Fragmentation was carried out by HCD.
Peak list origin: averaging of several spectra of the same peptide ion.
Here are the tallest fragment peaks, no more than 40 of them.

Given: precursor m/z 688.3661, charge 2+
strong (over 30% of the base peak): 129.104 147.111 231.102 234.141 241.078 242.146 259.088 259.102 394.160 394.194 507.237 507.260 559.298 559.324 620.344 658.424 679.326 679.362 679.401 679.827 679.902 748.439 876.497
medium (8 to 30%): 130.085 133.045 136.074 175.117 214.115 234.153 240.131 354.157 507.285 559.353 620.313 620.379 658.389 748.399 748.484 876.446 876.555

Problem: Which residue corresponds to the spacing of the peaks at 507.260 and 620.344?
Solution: Measured gap 113.084 versus residue mass 113.084: a match to leucine or isoleucine (L/I).

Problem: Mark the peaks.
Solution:
| m/z | ion |
|---|---|
| 147.111 | y1 +K |
| 507.260 | y4 +LC[Carbamidomethyl]S |
| 620.344 | y5 +I |
| 748.439 | y6 +K |
| 876.497 | y7 +Q |
| 559.324 | y9²⁺ +LQ |
| 129.104 | y1-H2O |
| 130.085 | y1-NH3 |
| 679.362 | precursor-H2O²⁺ |
| 242.146 | int LQ |
| 133.045 | Imm-C(cam) |

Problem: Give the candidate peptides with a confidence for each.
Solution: EELQQKILC[Carbamidomethyl]SK
ID confidence: almost certain

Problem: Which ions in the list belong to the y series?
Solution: y1, y4, y5, y6, y7 and y9.

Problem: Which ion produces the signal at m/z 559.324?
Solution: The peak at m/z 559.324 belongs to y9²⁺, i.e. the last 9 residues (LQQKILCSK), charge 2+.

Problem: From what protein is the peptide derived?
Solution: Keratin, type I cuticular Ha7 (KRT37, O76014), residues 159 to 169 (shared; other genes: 3).